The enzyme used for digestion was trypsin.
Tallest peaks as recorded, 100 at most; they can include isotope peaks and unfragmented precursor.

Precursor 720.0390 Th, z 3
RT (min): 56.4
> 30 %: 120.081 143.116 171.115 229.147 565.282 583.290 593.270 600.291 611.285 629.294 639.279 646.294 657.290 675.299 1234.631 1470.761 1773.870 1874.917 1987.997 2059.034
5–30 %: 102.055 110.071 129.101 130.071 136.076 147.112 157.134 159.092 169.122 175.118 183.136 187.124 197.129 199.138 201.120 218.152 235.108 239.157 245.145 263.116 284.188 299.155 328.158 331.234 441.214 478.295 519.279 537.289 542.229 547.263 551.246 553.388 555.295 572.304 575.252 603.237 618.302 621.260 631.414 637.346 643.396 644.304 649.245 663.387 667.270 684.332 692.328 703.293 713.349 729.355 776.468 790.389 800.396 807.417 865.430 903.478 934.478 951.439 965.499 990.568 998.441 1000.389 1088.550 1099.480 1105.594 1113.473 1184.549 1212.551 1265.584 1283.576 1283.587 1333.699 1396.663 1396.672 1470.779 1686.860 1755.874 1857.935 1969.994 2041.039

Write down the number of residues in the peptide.
20 residues in total.

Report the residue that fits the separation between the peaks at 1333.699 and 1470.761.
gap=137.062; residue=histidine (H); residue mass=137.059

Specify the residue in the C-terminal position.
That is lysine (K).

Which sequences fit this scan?
VALTSSEHVEDDVLANFLAK - 0.99

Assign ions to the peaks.
102.055 is E immonium | 110.071 is H immonium | 120.081 is F immonium | 129.101 is y1-H2O+ | 143.116 is a2+ | 147.112 is y1+ | 171.115 is b2+ | 218.152 is y2+ | 331.234 is y3+ | 663.387 is y6+ | 776.468 is y7+ | 800.396 is y14++ | 990.568 is y9+ | 1105.594 is y10+ | 1234.631 is y11+ | 1283.576 is b12+ | 1333.699 is y12+ | 1470.761 is y13+ | 1755.874 is y16-H2O+ | 1773.870 is y16+ | 1874.917 is y17+ | 1969.994 is y18-H2O+ | 1987.997 is y18+ | 2041.039 is y19-H2O+ | 2059.034 is y19+

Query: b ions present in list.
b2 and b12.

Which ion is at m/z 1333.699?
Identity of m/z 1333.699: y12+ - the last 12 residues (VEDDVLANFLAK), charge 1+.

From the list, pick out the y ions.
y1, y2, y3, y6, y7, y9, y10, y11, y12, y13, y14, y16, y17, y18 and y19.